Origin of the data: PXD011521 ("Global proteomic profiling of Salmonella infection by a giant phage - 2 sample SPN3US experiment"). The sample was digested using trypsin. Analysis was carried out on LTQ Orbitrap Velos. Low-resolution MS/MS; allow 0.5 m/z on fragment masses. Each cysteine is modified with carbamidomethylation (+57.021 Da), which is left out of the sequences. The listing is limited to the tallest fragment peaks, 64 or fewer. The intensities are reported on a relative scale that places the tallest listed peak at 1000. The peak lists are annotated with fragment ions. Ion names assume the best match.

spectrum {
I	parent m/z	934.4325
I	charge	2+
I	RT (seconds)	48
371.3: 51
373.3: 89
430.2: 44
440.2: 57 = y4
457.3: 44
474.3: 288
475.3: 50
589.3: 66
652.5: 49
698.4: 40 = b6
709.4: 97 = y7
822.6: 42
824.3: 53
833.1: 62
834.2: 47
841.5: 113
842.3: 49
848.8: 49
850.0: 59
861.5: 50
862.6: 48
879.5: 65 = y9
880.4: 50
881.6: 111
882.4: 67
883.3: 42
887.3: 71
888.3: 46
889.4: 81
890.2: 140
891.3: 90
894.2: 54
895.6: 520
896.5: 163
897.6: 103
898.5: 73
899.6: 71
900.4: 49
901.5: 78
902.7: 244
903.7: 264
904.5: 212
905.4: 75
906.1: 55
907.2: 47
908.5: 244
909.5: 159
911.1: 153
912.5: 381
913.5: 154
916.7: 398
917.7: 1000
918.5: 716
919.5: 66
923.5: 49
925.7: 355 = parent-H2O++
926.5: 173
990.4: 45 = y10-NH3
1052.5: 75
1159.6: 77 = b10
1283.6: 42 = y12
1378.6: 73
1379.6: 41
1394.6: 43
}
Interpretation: GQHFDIYQGIGPDAGHR (prob. 0.90)
Modifications: none
Chemical formula: C82H118N26O25
Monoisotopic mass: 1866.8761 Da
Explained intensity: 9%
Backbone bonds with an ion: 5 of 16
Measured neutral mass: 1866.850 Da
Order not shown by the fragments: G1-D5, Y7-Q8, G9-I10, G11-D13, A14-R17